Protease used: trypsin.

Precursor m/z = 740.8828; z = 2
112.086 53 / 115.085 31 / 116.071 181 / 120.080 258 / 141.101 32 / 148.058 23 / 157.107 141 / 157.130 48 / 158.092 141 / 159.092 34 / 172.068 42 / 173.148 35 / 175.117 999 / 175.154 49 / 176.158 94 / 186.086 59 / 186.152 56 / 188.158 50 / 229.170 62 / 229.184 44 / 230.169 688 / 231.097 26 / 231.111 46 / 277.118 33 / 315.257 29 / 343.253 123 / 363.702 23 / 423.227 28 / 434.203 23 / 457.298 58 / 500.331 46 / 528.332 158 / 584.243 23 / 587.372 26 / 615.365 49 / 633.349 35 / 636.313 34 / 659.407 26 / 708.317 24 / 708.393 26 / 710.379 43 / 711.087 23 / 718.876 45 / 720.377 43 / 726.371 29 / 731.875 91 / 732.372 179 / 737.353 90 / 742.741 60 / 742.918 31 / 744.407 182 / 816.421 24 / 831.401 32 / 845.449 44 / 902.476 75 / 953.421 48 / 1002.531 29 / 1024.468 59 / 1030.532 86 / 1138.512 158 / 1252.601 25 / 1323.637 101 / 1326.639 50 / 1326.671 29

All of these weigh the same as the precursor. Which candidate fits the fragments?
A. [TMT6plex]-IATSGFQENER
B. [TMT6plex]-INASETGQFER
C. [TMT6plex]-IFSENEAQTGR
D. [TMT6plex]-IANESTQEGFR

It's B: [TMT6plex]-INASETGQFER.

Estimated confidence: almost certain
Explained peaks: 175.12 (y1), 230.17 (whole tag), 120.08 (imm F), 744.41 (b5), 732.37 (precursor-NH3++), 1138.51 (y10), 528.33 (b3), 157.11 (y1-H2O), 158.09 (y1-NH3), 343.25 (b1), 731.88 (precursor-H2O++), 737.35 (y6), 1030.53 (b8), 902.48 (b7), 1024.47 (y9), 186.09 (NA internal), 457.30 (b2), 112.09 (imm R-NH3), 615.37 (b4), 953.42 (y8), 500.33 (a3), 845.45 (b6), 636.31 (y5), 277.12 (FE internal), 315.26 (a1), 231.10 (ET internal), 587.37 (a4), 434.20 (y3-NH3)